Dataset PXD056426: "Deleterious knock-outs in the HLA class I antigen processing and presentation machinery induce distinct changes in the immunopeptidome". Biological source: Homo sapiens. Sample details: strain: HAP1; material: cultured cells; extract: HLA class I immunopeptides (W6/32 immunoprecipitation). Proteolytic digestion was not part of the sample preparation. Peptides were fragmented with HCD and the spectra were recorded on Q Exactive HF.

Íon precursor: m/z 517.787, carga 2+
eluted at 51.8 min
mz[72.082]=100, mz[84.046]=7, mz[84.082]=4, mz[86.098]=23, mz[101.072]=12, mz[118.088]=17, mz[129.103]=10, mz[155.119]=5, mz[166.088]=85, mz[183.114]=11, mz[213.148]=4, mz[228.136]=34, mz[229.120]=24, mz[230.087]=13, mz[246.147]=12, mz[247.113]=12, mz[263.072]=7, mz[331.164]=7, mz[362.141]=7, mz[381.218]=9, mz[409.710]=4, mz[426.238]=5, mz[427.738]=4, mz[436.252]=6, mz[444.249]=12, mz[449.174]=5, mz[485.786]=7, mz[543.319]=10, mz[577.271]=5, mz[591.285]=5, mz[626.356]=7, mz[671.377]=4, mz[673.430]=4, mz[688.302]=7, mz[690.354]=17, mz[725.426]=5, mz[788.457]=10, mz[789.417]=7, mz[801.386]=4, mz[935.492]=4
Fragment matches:
- 118.088: y1 +V
- 246.147: y2 +Q
- 673.430: y6
- 788.457: y7 +D
- 935.492: y8 +M[Oxidation]
- 247.113: b2 +VM[Oxidation]
- 362.141: b3 +D
- 449.174: b4 +S
- 577.271: b5 +K
- 690.354: b6 +I
- 789.417: b7 +V
- 228.136: y2-H2O
- 229.120: y2-NH3
- 183.114: b2-CH4SO
- 626.356: b6-CH4SO
- 725.426: b7-CH4SO
- 485.786: precursor-CH4SO^2+
- 263.072: int. M[Oxidation]D
- 331.164: int. DSK
- 444.249: int. DSKI
- 72.082: V immonium
- 84.046: Q-NH3 immonium
- 84.082: K-NH3 immonium
- 86.098: L/I immonium
- 101.072: Q immonium
Candidates, best first: {"VM[Oxidation]DSKIVQV": "almost certain"}
Calculated mass: 1033.5478 Da
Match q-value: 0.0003
Observed mass: 1033.559 Da